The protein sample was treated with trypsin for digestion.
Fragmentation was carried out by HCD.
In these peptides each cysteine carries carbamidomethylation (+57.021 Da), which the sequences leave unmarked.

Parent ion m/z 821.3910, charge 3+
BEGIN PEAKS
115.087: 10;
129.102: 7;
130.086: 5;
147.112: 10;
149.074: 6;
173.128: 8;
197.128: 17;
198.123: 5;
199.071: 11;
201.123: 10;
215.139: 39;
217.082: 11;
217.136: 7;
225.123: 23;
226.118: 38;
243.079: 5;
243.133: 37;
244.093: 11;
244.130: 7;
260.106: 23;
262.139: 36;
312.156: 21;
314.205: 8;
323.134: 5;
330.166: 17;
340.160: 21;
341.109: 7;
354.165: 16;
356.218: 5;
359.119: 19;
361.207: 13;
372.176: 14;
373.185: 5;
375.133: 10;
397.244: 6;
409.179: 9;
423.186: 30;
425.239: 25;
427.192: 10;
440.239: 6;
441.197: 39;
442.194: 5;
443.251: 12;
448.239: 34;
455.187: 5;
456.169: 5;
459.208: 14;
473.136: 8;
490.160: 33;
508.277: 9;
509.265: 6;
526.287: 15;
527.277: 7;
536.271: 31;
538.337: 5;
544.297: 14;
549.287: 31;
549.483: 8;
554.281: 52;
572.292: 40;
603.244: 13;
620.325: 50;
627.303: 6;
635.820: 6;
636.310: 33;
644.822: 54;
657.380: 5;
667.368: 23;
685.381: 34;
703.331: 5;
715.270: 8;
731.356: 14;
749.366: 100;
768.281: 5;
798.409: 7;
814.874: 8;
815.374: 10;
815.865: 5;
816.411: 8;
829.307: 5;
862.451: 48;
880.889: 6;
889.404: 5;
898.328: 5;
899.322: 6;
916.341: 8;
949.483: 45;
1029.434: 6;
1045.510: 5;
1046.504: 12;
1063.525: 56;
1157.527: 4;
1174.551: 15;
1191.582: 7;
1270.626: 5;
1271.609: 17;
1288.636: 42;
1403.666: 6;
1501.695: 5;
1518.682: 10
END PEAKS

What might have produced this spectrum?
1. ELESLIMQDDPQNSIEATSVDK (0.99)

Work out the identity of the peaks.
y1-H2O 129.102
y1-NH3 130.086
y1 147.112
int. SL-CO 173.128
int. PQ-CO 198.123
int. ES-H2O 199.071
int. SL 201.123
a2 215.139
int. ES 217.082
b2-H2O 225.123
int. PQ 226.118
b2 243.133
int. QD 244.093
y2-H2O 244.130
int. MQ 260.106
y2 262.139
int. LES-H2O 312.156
int. SLI 314.205
int. LES 330.166
int. PQN 340.160
b3-H2O 354.165
int. QDD 359.119
y3 361.207
b3 372.176
int. MQD 375.133
int. PQNS 427.192
b4-H2O 441.197
int. LESL 443.251
y4 448.239
int. DPQN 455.187
int. QDDP 456.169
b4 459.208
int. MQDD 490.160
a5 544.297
y5 549.287
b5-H2O 554.281
b5 572.292
y6 620.325
y12-H2O^2 635.820
y12-NH3^2 636.310
y12^2 644.822
a6 657.380
b6-H2O 667.368
b6 685.381
y7-H2O 731.356
y7 749.366
b7-H2O 798.409
y15-H2O^2 814.874
y15-H2O^2 iso1 815.374
b7 816.411
y8 862.451
y16-NH3^2 880.889
y16^2 889.404
y9 949.483
y10-H2O 1045.510
y10-NH3 1046.504
y10 1063.525
y11 1191.582
y12-H2O 1270.626
y12-NH3 1271.609
y12 1288.636
y13 1403.666
y14 1518.682

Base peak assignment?
That's y7 at m/z 749.366, in other words the last 7 residues (EATSVDK), charge 1+.

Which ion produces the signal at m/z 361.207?
m/z 361.207 is identified as y3, representing the last 3 residues (VDK), charge 1+.

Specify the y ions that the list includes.
y1, y2, y3, y4, y5, y6, y7, y8, y9, y10, y11, y12, y13, y14 and y16.

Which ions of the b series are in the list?
b2, b3, b4, b5, b6 and b7.